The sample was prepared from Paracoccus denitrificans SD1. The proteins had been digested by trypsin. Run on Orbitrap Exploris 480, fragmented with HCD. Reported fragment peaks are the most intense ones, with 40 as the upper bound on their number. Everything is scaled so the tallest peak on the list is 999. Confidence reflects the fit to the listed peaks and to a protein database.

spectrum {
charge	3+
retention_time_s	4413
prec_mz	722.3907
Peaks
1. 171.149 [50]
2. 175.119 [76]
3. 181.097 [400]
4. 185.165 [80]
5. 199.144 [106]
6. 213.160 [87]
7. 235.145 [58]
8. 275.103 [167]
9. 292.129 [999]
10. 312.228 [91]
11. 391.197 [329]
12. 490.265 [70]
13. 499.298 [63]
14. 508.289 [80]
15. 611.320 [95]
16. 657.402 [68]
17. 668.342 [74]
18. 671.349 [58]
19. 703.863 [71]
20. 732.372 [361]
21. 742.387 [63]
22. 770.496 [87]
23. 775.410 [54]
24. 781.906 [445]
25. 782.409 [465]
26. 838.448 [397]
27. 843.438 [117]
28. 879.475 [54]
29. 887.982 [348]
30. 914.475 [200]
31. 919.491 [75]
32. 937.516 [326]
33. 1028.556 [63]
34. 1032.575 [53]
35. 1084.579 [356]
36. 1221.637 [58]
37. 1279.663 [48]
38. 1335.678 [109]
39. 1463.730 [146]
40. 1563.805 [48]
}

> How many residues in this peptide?
21 residues in total.

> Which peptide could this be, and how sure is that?
YQVVIVGAGGHGLATAYYLGR (prob. 0.99)

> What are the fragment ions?
ion	m/z
b2	292.129
y16^2+ 13C	782.409
y16^2+	781.906
y17^2+	838.448
y15^2+	732.372
y10	1084.579
y18^2+	887.982
b3	391.197
y19^2+	937.516
y8	914.475
b2-NH3	275.103
y15	1463.730
y7	843.438
y13	1335.678
int(VV)	199.144
y11^2+	611.320
int(VVI)	312.228
int(VI)	213.160
y4	508.289
int(VI-CO)	185.165
y1	175.119
y13^2+	668.342
y14^2+	703.863
b4	490.265
y6	742.387
y5	671.349
y11	1221.637
y18-NH3^2+	879.475
int(VV-CO)	171.149